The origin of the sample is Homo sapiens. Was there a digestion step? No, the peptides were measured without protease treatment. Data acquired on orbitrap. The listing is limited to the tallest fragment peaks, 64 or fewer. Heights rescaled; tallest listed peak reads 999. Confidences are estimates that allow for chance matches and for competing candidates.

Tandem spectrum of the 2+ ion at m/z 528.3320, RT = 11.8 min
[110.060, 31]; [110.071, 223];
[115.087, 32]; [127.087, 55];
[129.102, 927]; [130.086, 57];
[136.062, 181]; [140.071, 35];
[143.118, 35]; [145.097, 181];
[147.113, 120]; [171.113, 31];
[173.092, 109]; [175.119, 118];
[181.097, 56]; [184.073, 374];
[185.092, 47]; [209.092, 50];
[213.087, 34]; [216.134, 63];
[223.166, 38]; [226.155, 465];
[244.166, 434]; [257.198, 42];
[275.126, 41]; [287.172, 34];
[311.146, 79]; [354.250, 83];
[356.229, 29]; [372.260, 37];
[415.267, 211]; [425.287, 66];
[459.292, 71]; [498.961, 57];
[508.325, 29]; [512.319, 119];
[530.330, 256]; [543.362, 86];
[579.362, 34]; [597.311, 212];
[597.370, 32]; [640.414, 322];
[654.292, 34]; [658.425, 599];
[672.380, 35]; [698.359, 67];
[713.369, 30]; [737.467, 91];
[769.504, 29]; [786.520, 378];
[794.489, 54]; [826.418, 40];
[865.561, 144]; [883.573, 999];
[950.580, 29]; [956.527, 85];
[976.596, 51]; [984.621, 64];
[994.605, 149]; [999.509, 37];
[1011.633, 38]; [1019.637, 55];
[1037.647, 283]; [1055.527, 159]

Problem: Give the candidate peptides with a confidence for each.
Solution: ATPKKASKPK
P(correct): 0.99
Also possible: none

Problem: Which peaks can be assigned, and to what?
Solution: 129.102 y1-H2O, 130.086 y1-NH3, 145.097 a2, 147.113 y1, 173.092 b2, 216.134 internal SK, 226.155 y2-H2O, 244.166 y2, 257.198 internal KK, 287.172 internal KAS, 354.250 y3-H2O, 372.260 y3, 415.267 internal KKAS, 425.287 internal PKKA, 459.292 y4, 508.325 b5-H2O, 512.319 y5-H2O, 530.330 y5, 579.362 b6-H2O, 597.370 b6, 640.414 y6-H2O, 658.425 y6, 786.520 y7, 794.489 b8-H2O, 865.561 y8-H2O, 883.573 y8, 984.621 y9

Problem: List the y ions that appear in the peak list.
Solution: y1, y2, y3, y4, y5, y6, y7, y8 and y9.

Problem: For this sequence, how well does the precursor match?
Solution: Error -0.4 ppm vs. calculated m/z 528.3322.